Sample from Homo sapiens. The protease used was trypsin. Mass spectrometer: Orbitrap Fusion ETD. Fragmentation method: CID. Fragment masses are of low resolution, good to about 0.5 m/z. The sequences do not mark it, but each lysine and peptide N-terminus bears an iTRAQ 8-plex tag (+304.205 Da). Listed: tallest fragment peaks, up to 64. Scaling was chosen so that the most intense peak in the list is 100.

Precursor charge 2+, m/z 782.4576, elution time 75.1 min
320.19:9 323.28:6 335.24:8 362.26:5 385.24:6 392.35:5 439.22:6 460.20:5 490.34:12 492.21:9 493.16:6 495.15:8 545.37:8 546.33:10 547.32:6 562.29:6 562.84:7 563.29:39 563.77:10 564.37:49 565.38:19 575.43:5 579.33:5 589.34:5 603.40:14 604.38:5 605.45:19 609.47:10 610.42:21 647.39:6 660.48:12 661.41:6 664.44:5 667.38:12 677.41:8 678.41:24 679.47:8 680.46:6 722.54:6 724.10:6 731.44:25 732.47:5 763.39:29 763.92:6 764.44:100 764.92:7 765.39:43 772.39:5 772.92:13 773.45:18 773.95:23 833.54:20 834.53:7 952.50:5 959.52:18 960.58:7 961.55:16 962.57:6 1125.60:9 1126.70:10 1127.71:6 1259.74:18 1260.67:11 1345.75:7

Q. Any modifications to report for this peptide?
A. No, nothing to report.

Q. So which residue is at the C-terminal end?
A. Residue: lysine (K).

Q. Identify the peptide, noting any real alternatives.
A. GQIGAPMPGK (0.99)

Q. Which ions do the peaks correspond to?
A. b1 (362.26), b2 (490.34), a3 (575.43), b3 (603.40), b3 13C (604.38), y3 (605.45), b4 (660.48), b4 13C (661.41), b5 (731.44), b5 13C (732.47), precursor-H2O++ (773.45), y5 (833.54), y5 13C (834.53), b7 (959.52), b7 13C (960.58), y7 (961.55), y7 13C (962.57)

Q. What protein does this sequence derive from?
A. Pyruvate carboxylase, mitochondrial (PC, P11498), residues 1110 to 1119.

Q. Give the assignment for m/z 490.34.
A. Assignment for m/z 490.34: b2, i.e. the first 2 residues (GQ), charge 1+.

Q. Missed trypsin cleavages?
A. None.